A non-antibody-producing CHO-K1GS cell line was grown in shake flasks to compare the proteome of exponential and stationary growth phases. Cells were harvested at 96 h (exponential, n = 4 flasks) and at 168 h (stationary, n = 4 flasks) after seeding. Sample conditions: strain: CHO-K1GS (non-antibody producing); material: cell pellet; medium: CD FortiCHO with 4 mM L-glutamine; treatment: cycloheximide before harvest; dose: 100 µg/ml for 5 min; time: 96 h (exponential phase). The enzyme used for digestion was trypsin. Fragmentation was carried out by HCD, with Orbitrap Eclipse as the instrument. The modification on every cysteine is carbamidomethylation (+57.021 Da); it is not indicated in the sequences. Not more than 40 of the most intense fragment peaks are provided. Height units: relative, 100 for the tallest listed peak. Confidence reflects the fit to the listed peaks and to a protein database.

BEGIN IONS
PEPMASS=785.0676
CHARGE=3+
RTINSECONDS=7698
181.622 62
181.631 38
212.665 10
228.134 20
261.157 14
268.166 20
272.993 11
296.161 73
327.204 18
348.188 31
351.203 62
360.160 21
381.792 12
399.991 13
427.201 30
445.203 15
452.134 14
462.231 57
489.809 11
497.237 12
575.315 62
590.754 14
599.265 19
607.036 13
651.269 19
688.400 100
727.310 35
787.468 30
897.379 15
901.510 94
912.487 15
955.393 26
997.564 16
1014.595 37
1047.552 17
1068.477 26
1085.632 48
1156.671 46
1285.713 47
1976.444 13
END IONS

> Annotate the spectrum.
261.16  y2
348.19  y3
462.23  y4
575.32  y5
688.40  y6
787.47  y7
901.51  y8
1014.60  y9
1085.63  y10
1156.67  y11
1285.71  y12
296.16  b3
427.20  b4
727.31  b7
955.39  b9
1068.48  b10
445.20  y4-NH3
997.56  y9-NH3
268.17  a3
228.13  internal NL
327.20  internal LNV
360.16  internal LMD

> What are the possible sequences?
(pyro)-QALMDNANNLEAALNVLLNSNK
Confidence: confident, 99%
Also possible: none in contention

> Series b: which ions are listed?
b3, b4, b7, b9 and b10.